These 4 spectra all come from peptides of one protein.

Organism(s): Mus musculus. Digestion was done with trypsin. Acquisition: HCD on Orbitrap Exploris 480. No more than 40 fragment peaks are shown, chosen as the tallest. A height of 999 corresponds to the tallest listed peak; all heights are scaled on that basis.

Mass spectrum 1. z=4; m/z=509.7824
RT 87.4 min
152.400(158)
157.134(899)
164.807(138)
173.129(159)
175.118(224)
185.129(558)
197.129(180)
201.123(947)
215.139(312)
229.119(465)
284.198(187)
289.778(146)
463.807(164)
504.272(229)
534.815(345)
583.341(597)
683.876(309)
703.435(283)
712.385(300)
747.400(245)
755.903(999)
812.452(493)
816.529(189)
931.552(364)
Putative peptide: ALVELSGNSPHDITSVLKR
Reliability: 99%
Also possible: n/a
Labelled peaks: y1 at 175.12, y6 at 703.44, y7 at 816.53, y8 at 931.55, y9++ at 534.82, y10++ at 583.34, y12++ at 683.88, y13++ at 712.39, y14++ at 755.90, y14+++ at 504.27, y15++ at 812.45, b2 at 185.13, b3 at 284.20, y14-NH3++ at 747.40, a2 at 157.13, internal LS-CO at 173.13, internal IT-H2O at 197.13, internal LS at 201.12, internal IT at 215.14, internal VE at 229.12

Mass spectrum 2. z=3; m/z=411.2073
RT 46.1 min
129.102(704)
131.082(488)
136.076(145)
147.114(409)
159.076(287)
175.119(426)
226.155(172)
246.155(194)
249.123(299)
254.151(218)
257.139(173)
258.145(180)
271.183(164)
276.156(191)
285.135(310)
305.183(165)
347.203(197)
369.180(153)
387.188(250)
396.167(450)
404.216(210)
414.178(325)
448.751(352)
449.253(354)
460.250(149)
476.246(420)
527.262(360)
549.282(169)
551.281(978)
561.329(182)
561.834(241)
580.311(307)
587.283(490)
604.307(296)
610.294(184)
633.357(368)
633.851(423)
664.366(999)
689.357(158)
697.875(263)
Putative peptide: HFEITQETAR
Reliability: 99%
Also possible: n/a
Labelled peaks: y1 at 175.12, y2 at 246.16, y3 at 347.20, y4 at 476.25, y5 at 604.31, b2 at 285.14, b3 at 414.18, b4 at 527.26, y5-NH3 at 587.28, b3-H2O at 396.17, b5-H2O at 610.29, a2 at 257.14

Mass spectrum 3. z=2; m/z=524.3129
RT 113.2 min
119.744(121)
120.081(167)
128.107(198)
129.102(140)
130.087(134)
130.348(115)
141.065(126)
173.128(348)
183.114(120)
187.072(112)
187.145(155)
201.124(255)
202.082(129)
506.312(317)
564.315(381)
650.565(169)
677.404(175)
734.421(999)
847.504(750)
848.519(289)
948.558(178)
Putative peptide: VTLGLFELR
Reliability: 99%
Also possible: n/a
Labelled peaks: y4 at 564.32, y5 at 677.40, y6 at 734.42, y7 at 847.50, y8 at 948.56, b2 at 201.12, b2-H2O at 183.11, a2 at 173.13, imm. F at 120.08

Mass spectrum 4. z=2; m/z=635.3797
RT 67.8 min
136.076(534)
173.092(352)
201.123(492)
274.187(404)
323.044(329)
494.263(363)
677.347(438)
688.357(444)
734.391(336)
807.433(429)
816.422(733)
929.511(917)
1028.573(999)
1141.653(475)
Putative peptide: KLVLQGDEVLR
Reliability: 99%
Also possible: n/a
Labelled peaks: y6 at 688.36, y7 at 816.42, y8 at 929.51, y9 at 1028.57, y10 at 1141.65

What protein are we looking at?
GEM-interacting protein (Gmip, Q6PGG2).

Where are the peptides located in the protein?
KLVLQGDEVLR (302-312), VTLGLFELR (314-322), ALVELSGNSPHDITSVLKR (606-624), HFEITQETAR (934-943).

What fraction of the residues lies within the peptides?
5% coverage, from 49 of 971 residues.